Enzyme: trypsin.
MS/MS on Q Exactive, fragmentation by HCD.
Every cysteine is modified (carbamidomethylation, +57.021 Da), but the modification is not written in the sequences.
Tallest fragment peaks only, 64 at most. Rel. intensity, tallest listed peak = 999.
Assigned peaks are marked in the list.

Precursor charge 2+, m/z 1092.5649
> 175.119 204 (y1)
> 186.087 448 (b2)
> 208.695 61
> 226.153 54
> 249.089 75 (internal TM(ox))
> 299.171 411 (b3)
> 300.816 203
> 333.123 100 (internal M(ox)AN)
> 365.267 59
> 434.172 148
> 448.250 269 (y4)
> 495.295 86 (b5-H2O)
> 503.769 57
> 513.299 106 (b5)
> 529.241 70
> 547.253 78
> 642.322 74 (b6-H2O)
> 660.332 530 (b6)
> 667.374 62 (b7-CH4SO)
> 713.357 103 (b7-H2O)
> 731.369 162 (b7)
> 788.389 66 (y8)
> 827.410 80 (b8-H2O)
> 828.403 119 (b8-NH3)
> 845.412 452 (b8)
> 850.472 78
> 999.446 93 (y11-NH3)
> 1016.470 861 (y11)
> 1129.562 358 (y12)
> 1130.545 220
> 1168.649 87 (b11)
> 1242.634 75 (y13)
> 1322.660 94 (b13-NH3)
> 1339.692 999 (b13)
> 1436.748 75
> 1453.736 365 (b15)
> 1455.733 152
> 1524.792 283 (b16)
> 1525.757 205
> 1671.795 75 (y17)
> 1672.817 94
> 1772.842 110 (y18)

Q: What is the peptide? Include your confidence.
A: GQILTM(ox)ANPIIGNGGAPDTTAR [90%]

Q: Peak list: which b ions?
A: b2, b3, b5, b6, b7, b8, b11, b13, b15 and b16.

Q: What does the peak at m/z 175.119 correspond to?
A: The signal at m/z 175.119 is annotated y1: the last residue (R), charge 1+.